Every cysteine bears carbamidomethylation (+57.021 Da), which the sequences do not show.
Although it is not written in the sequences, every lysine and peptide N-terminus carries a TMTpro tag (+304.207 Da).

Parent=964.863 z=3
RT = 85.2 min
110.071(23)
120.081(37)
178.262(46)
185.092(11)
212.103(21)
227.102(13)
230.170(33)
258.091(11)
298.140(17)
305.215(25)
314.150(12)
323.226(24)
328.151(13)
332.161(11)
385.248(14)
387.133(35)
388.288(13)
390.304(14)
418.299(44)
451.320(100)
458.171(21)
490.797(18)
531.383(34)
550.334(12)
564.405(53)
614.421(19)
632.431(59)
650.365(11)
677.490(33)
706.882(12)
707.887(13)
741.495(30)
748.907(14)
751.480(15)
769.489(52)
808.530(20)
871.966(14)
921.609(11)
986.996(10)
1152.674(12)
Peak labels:
451.320,y1 +K
564.405,y2 +I
677.490,y3 +L
808.530,y4 +M
921.609,y5 +I
418.299,b1 +I
531.383,b2 +I
632.431,b3 +T
769.489,b4 +H
385.248,b4^2+
490.797,b6^2+ +PN
614.421,b3-18
751.480,b4-18
390.304,a1
741.495,a4
212.103,internal PN
110.071,imm H
120.081,imm F
305.215,tag ion
Putative peptide: IITHPNFN[Deamidated]GNTLDNDIMLIK
ID confidence: probable, 85%
Close rivals: IITHPNFNGNTLDN[Deamidated]DIMLIK - unlikely, 5%
Modifications: deamidation on N8
Chemical formula: C117[13C]14H212N28[15N]4O38S
Explained intensity: 64%
Backbone bonds with an ion: 10 of 19
Protein match: Trypsin (P00761)
Protein positions: 78-97
Order not fixed by the main ion series: P5-N6, F7-D15

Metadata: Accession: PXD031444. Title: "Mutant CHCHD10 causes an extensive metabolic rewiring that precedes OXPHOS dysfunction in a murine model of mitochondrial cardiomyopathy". Sample species: Mus musculus. The sample: material: heart. Enzyme used for proteolysis: trypsin. MS2 spectra: HCD, acquired on Orbitrap Fusion Lumos.